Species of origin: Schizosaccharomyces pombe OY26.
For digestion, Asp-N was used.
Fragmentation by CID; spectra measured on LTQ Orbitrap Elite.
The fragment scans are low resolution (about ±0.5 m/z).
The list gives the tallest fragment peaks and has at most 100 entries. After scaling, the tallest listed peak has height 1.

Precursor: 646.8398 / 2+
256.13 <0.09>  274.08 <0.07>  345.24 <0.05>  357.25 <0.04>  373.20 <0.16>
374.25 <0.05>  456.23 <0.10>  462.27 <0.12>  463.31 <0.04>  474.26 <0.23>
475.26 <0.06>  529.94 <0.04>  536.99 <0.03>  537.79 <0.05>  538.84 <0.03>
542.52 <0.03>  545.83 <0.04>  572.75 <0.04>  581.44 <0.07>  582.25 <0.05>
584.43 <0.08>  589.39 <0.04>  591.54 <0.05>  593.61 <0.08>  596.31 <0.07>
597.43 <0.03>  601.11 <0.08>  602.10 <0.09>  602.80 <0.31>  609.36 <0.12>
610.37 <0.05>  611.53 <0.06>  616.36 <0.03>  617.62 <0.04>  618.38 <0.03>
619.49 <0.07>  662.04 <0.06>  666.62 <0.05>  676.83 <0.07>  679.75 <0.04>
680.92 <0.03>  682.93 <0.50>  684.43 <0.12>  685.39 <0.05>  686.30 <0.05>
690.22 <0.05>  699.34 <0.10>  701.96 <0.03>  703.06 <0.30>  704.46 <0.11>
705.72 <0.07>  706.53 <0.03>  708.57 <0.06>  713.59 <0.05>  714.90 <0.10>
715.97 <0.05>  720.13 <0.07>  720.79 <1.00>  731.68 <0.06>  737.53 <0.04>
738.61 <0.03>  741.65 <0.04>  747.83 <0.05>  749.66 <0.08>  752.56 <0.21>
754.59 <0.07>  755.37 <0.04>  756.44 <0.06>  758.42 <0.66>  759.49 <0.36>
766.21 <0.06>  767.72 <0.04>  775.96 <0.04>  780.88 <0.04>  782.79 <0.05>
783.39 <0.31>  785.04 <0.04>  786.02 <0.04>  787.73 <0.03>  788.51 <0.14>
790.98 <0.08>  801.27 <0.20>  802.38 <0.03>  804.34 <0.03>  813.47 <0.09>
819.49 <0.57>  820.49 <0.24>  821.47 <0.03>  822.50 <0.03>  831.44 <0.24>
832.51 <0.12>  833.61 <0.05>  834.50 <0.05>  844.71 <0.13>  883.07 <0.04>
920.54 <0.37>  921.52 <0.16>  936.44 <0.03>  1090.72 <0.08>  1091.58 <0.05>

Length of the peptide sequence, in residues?
Length: 13 residues.

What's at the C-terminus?
Alanine, i.e. A.

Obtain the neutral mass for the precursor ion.
The expression (m/z − 1.00728) × 2 evaluates to 1291.665 Da.

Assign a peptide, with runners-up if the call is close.
1. DSAVTPLFTTGLA (99%)

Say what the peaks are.
b3-18 256.13, b3 274.08, a4 345.24, b4 373.20, b4 isotope 374.25, b5-18 456.23, y5 462.27, y5 isotope 463.31, b5 474.26, b5 isotope 475.26, y6 609.36, y6 isotope 610.37, b7 684.43, b7 isotope 685.39, y7-18 704.46, b8-18 813.47, y8 819.49, y8 isotope 820.49, b8 831.44, b8 isotope 832.51, y9 920.54, y9 isotope 921.52

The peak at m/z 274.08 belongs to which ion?
That's b3 at m/z 274.08, in other words the first 3 residues (DSA), charge 1+.